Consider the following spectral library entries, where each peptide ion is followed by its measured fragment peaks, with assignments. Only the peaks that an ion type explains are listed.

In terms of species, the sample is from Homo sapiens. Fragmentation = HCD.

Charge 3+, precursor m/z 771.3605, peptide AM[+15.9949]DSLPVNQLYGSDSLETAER
136.076 ... 27 imm Y
175.119 ... 10 y1
219.080 ... 13 b2
243.109 ... 16 NQ internal
311.170 ... 13 PVN internal
334.106 ... 11 b3
356.193 ... 8 NQL internal
375.198 ... 7 y3
403.127 ... 10 b4-18
421.138 ... 11 b4
439.229 ... 26 PVNQ internal
476.246 ... 22 y4
506.229 ... 10 a5
516.212 ... 21 b5-18
534.222 ... 34 b5
552.313 ... 14 PVNQL internal
605.287 ... 34 y5
614.276 ... 6 y11^2+
715.376 ... 6 PVNQLY internal
718.372 ... 14 y6
730.343 ... 16 b7
805.404 ... 28 y7
889.932 ... 16 y16^2+
920.430 ... 20 y8
972.444 ... 23 b9
1007.462 ... 22 y9
1046.473 ... 8 y10-18
1064.484 ... 100 y10
1085.529 ... 9 b10
1209.532 ... 8 y11-18
1227.547 ... 80 y11
1340.633 ... 13 y12
Posterior probability: 0.99

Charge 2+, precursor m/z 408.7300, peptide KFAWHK
110.071 ... 48 imm H
120.082 ... 12 imm F
129.102 ... 100 y1-18
130.086 ... 22 y1-17
147.113 ... 22 y1
159.092 ... 15 imm W
258.161 ... 4 b2-18
266.161 ... 42 y2-18
284.172 ... 45 y2
296.151 ... 5 WH-28 internal
324.147 ... 19 WH internal
395.181 ... 19 AWH internal
400.216 ... 10 precursor-17^2+
452.243 ... 3 y3-18
470.252 ... 16 y3
523.280 ... 5 y4-18
541.285 ... 26 y4
642.353 ... 4 a5
670.346 ... 13 b5
688.357 ... 61 y5
Posterior probability: 0.99

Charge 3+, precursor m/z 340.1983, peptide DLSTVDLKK
129.103 ... 40 y1-18
130.087 ... 6 y1-17
147.113 ... 9 y1
161.093 ... 15 ST-28 internal
171.077 ... 4 ST-18 internal
189.088 ... 13 ST internal
194.650 ... 13 y3^2+
201.124 ... 100 a2
229.119 ... 9 b2
242.187 ... 8 LK internal
257.198 ... 3 y2-18
275.209 ... 13 y2
298.140 ... 1 b3-18
301.698 ... 1 y5^2+
316.150 ... 3 b3
352.221 ... 4 y6^2+
357.214 ... 4 DLK internal
386.733 ... 3 y7-18^2+
388.294 ... 13 y3
395.738 ... 8 y7^2+
503.320 ... 25 y4
602.390 ... 34 y5
703.435 ... 4 y6
Posterior probability: 0.99

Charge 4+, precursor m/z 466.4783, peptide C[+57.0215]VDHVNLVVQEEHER
101.072 ... 35 imm Q
102.056 ... 100 imm E
110.072 ... 63 imm H
133.043 ... 40 a1
175.119 ... 61 y1
232.112 ... 75 a2
405.673 ... 66 y6-17^2+
414.188 ... 45 y6^2+
441.222 ... 43 y3
463.721 ... 92 y7^2+
512.193 ... 37 b4
570.264 ... 43 y4
699.306 ... 98 y5
708.278 ... 32 b6-17
810.339 ... 35 y6-17
827.362 ... 70 y6
926.443 ... 47 y7
Posterior probability: 0.99

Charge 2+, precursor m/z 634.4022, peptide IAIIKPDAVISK
129.102 ... 65 y1-18
130.086 ... 13 y1-17
147.113 ... 28 y1
157.133 ... 12 a2
173.128 ... 12 IS-28 internal
185.128 ... 40 b2
201.123 ... 15 IS internal
234.145 ... 41 y2
242.186 ... 20 IK internal
298.212 ... 60 b3
347.229 ... 13 y3
429.258 ... 12 y8^2+
517.333 ... 15 y5
542.341 ... 25 y10^2+
577.859 ... 28 y11^2+
729.414 ... 100 y7
857.508 ... 44 y8
921.578 ... 14 b9
970.593 ... 30 y9
Posterior probability: 0.99